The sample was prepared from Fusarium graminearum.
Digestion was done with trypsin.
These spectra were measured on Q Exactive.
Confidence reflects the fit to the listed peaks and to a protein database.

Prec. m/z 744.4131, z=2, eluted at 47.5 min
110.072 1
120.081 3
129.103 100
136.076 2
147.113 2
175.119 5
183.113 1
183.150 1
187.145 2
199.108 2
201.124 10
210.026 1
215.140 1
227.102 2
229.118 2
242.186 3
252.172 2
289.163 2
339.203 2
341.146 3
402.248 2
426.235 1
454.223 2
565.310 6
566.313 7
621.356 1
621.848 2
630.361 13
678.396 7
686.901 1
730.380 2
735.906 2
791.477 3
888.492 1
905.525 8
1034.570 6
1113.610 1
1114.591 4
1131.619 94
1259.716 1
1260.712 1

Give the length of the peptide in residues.
12 residues long.

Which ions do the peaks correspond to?
y(1)+ +R (175.12), y(2)+ +N (289.16), y(3)+ +L (402.25), y(4)+ +Y (565.31), y(5)+ +L (678.40), y(6)+ +L (791.48), y(7)+ +N (905.53), y(8)+ +E (1034.57), y(9)+ +P (1131.62), y(9)++ (566.31), y(10)+ +K (1259.72), y(10)++ (630.36), y(11)++ +L (686.90), b(2)+ +DL (229.12), y(7)-NH3+ (888.49), y(9)-H2O+ (1113.61), y(9)-NH3+ (1114.59), y(10)-H2O++ (621.36), y(10)-NH3++ (621.85), b(3)-H2O+ (339.20), a(2)+ (201.12), precursor-NH3++ (735.91), int(PE-CO) (199.11), int(PE) (227.10), int(LK) (242.19), int(PEN) (341.15), int(PENLLY) (730.38), Imm-Y (136.08), y(10)+ 13C (1260.71)

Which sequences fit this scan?
1. DLKPENLLYLNR: 0.99

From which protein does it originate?
calcium/calmodulin-dependent protein kinase (FUG_LOCUS477335, A0A4E9EI19, Gibberella zeae), residues 142 to 153.

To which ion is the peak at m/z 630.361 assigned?
m/z 630.361 is due to y(10)++, that is, the last 10 residues (KPENLLYLNR), charge 2+.